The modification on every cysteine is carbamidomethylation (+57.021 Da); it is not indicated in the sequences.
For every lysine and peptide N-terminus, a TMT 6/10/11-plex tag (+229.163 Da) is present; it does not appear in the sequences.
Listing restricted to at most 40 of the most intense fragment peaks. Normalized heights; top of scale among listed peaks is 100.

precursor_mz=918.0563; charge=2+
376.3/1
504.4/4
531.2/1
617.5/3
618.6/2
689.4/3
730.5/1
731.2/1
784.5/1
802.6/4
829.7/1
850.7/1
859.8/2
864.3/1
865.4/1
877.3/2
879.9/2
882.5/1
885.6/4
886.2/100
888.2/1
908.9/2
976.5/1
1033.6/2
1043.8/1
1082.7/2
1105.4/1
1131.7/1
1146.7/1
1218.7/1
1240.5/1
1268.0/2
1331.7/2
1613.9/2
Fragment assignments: 376.3: y1+ +K | 504.4: y3+ +GA | 617.5: y4+ +L | 689.4: b5+ | 802.6: b6+ +L
Leading candidate: SITSALGM(ox)VLLGAK (confidence 99%)
Modifications: oxidation on M8; Formula: C76[13C]8H149N17[15N]2O23S; Mass error: -1.3 ppm; Bonds covered: 5 of 13; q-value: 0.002; Neutral mass: 1834.098 Da; Order not shown by the fragments: S1-A5, G7-L10, G12-A13

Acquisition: Taxon: Homo sapiens. Exploratory study of the host proteome in bronchoalveolar lavage fluid supernatant from tuberculosis patients, comparing active pretreatment TB cases with clinically cured patients at the end of standard 6-month therapy (one of whom later relapsed). All ten patient samples were multiplexed in a single TMT 10-plex set and fractionated into 10 fractions before LC-MS. Experimental condition: material: bronchoalveolar lavage fluid supernatant; mixed groups: active TB pretreatment and end of treatment in one TMT set; extract: albumin and IgG depleted, C18 StageTip fractionated peptides; fraction: fraction 10. The digestion used trypsin. Measured on Orbitrap Fusion Lumos (CID). The fragment scans are low resolution (about ±0.5 m/z).